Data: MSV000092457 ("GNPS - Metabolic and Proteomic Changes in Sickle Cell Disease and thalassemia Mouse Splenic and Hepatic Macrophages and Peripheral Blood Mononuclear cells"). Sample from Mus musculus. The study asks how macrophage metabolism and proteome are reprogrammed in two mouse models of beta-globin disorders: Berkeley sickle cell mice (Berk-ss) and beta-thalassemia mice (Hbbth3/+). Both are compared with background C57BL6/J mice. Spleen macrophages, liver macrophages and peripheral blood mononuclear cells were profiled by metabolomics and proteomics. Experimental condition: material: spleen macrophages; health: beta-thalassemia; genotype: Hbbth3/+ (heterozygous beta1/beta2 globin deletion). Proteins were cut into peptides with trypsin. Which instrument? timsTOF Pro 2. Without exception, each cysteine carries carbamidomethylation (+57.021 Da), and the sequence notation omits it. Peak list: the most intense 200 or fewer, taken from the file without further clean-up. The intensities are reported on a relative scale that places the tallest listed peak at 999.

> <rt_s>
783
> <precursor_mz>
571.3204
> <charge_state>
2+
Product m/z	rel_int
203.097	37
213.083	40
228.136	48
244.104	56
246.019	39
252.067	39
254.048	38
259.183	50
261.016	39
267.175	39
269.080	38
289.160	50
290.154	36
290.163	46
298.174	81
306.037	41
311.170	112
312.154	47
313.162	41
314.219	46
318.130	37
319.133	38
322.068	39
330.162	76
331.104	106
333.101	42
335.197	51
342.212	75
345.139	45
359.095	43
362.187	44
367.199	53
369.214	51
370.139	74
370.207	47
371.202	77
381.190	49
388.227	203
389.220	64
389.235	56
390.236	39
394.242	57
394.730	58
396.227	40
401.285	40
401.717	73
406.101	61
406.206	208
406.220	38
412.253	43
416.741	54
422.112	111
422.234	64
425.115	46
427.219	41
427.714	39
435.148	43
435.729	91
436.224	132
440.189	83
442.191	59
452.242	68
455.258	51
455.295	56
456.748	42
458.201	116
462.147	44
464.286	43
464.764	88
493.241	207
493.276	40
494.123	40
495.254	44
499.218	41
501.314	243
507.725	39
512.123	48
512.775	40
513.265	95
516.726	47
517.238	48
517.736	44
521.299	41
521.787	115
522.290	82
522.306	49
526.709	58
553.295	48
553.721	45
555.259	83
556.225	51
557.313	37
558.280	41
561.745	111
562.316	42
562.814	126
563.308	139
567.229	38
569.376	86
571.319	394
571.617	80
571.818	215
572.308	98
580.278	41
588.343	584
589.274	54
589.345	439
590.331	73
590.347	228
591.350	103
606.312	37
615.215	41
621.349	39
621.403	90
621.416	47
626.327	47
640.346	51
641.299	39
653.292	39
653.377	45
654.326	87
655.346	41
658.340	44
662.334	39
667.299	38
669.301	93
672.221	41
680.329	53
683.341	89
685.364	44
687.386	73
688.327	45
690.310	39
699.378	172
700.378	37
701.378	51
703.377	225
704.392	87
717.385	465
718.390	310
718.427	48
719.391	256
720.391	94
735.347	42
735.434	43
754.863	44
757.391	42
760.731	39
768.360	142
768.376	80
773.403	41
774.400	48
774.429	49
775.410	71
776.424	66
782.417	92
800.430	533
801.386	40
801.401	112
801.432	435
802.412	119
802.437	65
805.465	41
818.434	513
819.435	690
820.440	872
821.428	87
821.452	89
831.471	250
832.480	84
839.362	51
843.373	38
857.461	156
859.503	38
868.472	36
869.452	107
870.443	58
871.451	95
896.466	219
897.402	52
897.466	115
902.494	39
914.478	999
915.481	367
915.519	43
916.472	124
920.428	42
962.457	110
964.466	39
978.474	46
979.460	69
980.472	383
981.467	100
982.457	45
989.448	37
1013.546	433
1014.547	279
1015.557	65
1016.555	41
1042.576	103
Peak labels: 406.21 (y3 +CVK), 493.24 (y4 +S), 703.38 (y6 +PL), 800.43 (y7 +P), 857.46 (y8 +G), 914.48 (y9 +G), 1013.55 (y10 +V), 342.21 (b4), 896.47 (b9), 685.36 (y6-H2O), 782.42 (y7-H2O), 422.23 (b5-NH3), 718.43 (b8-H2O), 314.22 (a4), 868.47 (a9), 562.32 (precursor-H2O^2), 562.81 (precursor-NH3^2), 571.32 (precursor^2), 298.17 (int PLS), 311.17 (int VGGP), 555.26 (int PPLSC), 654.33 (int PPLSCV), 571.82 (precursor^2 iso1), 801.43 (y7 iso1), 802.44 (y7 iso2), 897.47 (b9 iso1), 915.48 (y9 iso1), 1014.55 (y10 iso1), 1015.56 (y10 iso2), 1016.56 (y10 iso3)
Proposed peptide: KVGGPPLSCVK 0.99
PTMs: only the fixed ones | Molecular formula: C50H88N14O14S | Calculated monoisotopic mass: 1140.6325 Da | Mass error: -5.5 ppm | Bond coverage: 8 of 10 | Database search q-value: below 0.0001 | Species: Mus musculus | Residues the ladder does not order: P6-L7, V10-K11
Likely interfering peptide: CCTESLVNR, 2+, precursor 569.75. Ions: 289.16 (y2), 388.23 (y3), 422.11 (b3), 501.31 (y4), 588.34 (y5), 717.39 (y6), 818.43 (y7)